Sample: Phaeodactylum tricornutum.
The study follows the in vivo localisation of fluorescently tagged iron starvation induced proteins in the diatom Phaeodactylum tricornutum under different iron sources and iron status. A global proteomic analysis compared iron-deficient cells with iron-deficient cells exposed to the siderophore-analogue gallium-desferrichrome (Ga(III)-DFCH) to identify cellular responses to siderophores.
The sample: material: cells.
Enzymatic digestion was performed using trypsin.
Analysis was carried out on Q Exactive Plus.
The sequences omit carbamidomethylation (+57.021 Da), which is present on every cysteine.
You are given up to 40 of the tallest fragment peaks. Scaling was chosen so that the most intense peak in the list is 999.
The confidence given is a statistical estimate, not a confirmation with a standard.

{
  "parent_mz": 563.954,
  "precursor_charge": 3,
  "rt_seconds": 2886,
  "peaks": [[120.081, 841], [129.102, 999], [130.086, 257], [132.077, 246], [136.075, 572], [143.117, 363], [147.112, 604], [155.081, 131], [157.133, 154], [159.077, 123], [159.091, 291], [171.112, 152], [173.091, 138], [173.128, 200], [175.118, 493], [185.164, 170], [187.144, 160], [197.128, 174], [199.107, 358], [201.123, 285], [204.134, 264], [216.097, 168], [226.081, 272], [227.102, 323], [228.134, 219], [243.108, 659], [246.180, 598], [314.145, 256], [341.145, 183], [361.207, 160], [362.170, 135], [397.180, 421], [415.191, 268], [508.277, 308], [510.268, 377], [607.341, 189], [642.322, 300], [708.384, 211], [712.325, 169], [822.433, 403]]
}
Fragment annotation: 147.11 -> y1 +K; 246.18 -> y2 +V; 361.21 -> y3 +D; 508.28 -> y4 +F; 607.34 -> y5 +V; 708.38 -> y6 +T; 822.43 -> y7 +N; 243.11 -> b2 +NQ; 314.15 -> b3 +A; 415.19 -> b4 +T; 642.32 -> b6 +IN; 129.10 -> y1-18; 130.09 -> y1-17; 226.08 -> b2-17; 397.18 -> b4-18; 510.27 -> b5-18; 155.08 -> int(AT-18); 173.09 -> int(AT); 173.13 -> int(TV-28); 199.11 -> int(PE-28); 201.12 -> int(TV); 216.10 -> int(NT); 227.10 -> int(PE); 228.13 -> int(IN); 341.15 -> int(NPE); 362.17 -> int(VFD); 120.08 -> Imm-F
Sequence: NQATINPENTVFDVK
Confidence: 0.99
Theoretical neutral mass: 1688.8370 Da
Matched intensity: 74%
Backbone bonds with an ion: 11 of 14
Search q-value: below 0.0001
Species: Phaeodactylum tricornutum